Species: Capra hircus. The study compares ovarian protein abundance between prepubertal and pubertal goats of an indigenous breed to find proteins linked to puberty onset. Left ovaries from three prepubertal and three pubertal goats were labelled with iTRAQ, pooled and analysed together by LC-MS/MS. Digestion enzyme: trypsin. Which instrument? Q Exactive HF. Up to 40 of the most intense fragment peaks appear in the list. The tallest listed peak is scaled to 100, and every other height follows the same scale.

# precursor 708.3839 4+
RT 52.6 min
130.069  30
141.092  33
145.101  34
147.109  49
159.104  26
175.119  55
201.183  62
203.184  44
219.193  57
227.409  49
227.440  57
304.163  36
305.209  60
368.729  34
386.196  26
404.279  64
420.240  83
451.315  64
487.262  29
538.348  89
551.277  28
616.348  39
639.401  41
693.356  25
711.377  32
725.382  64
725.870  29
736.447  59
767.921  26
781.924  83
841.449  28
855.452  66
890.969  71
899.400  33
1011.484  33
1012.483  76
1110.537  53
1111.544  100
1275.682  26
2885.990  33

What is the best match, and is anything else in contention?
(itraq8)-DMAAFNERPIIFALSNPTSK(itraq8) (99%)

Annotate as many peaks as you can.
{"451.32": "y1+ +K(itraq8)", "538.35": "y2+ +S", "639.40": "y3+ +T", "736.45": "y4+ +P", "368.73": "y4++", "420.24": "b1+ +(itraq8)-D", "551.28": "b2+ +M", "693.36": "b4+ +AA", "725.38": "b10++", "781.92": "b11++ +I", "855.45": "b12++ +F", "890.97": "b13++ +A"}

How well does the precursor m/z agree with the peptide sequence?
The error is -8.6 ppm relative to the theoretical m/z of 708.3900.